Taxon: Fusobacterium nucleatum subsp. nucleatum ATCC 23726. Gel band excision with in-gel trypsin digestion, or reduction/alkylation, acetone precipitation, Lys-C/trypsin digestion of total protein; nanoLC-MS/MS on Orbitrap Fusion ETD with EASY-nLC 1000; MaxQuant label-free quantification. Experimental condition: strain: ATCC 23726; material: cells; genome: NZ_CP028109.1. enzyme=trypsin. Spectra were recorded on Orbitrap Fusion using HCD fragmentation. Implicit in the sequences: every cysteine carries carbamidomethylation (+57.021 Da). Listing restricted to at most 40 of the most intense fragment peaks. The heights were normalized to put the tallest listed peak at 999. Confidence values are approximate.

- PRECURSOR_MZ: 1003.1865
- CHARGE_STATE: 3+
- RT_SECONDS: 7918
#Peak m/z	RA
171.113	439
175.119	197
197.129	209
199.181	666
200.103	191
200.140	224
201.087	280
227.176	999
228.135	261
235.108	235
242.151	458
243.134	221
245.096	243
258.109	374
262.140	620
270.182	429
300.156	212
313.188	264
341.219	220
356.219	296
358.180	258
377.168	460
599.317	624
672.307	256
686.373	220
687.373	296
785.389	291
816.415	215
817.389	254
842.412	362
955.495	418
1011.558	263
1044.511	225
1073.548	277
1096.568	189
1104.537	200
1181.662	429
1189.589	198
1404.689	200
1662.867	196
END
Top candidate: GLVAAEQFILESVQQVYRDQGVTVN[Deamidated]DK (prob. 0.60)
Fragment matches:
262.140 → y2+
377.168 → y3+
1096.568 → y19++
171.113 → b2+
270.182 → b3+
341.219 → b4+
817.389 → y14-NH3++
242.151 → internal-VAA
356.219 → internal-ILE